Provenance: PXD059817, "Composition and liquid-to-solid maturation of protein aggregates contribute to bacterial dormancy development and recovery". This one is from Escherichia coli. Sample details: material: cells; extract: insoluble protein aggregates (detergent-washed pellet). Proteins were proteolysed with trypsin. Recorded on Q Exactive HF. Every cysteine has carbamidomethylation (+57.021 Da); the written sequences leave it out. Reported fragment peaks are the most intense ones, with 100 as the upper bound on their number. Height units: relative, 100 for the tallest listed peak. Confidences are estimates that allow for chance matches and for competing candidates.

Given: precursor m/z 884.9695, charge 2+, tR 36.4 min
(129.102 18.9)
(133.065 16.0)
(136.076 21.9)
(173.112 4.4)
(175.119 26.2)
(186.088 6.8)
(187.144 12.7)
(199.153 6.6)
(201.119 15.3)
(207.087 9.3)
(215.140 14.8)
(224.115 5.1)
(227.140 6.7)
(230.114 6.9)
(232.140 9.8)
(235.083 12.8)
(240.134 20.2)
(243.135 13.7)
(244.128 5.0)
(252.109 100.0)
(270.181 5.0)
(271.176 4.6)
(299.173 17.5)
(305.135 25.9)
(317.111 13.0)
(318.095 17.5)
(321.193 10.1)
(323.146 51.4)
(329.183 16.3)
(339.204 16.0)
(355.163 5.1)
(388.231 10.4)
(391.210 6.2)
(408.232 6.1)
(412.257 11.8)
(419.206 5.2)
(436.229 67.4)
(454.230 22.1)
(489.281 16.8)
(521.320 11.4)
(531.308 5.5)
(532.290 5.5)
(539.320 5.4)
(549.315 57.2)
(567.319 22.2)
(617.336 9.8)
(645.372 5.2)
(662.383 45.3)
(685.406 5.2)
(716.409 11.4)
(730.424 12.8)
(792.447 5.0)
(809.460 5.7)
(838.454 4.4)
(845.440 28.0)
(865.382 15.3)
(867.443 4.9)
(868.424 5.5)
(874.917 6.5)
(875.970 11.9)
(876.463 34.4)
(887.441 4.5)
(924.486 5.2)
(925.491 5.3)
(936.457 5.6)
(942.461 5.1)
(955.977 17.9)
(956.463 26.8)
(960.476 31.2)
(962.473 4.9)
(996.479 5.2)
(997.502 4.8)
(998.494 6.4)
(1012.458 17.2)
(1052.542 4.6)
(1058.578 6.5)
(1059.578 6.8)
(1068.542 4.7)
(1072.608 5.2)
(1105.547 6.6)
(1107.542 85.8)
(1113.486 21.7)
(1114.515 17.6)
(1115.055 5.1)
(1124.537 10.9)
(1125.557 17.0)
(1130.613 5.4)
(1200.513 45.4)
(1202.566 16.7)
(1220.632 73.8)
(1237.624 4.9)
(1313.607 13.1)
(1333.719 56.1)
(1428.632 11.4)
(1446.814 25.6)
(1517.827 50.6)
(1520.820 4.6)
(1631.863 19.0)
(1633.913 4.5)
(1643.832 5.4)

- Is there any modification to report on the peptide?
  The answer is no.

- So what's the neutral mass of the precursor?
  (m/z − 1.00728) × 2 = 1767.924 Da.

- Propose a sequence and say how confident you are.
  HNALLIFDEVQTGVGR - confident

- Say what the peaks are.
  252.109 -> b2; 1107.542 -> y10; 1220.632 -> y11; 436.229 -> b4; 549.315 -> b5; 1333.719 -> y12; 323.146 -> b3; 1517.827 -> y14; 876.463 -> precursor-17^2+; 960.476 -> y9; 845.440 -> y8; 175.119 -> y1; 305.135 -> b3-18; 1446.814 -> y13; 454.230 -> b8-17^2+; 1631.863 -> y15; 299.173 -> int NAL; 489.281 -> y5; 329.183 -> int VQT; 235.083 -> b2-17; 875.970 -> precursor-18^2+; 412.257 -> int NALL; 716.409 -> y7; 521.320 -> a5; 388.231 -> y4; 617.336 -> y6; 232.140 -> y2; 230.114 -> int QT; 186.088 -> int NA; 408.232 -> a4; 809.460 -> b7; 531.308 -> b5-18; 532.290 -> b5-17; 925.491 -> b8 13C; 645.372 -> b6-17; 924.486 -> b8; 419.206 -> b4-17; 942.461 -> y9-18; 224.115 -> a2; 792.447 -> b7-17

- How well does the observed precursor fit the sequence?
  Theoretical m/z = 884.9707, thus error = -1.3 ppm.

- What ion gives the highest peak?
  m/z: 252.109 | Ion: b2 | Description: the first 2 residues (HN), charge 1+

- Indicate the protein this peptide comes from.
  Succinylornithine transaminase (astC, Q8X598), residues 216 to 231.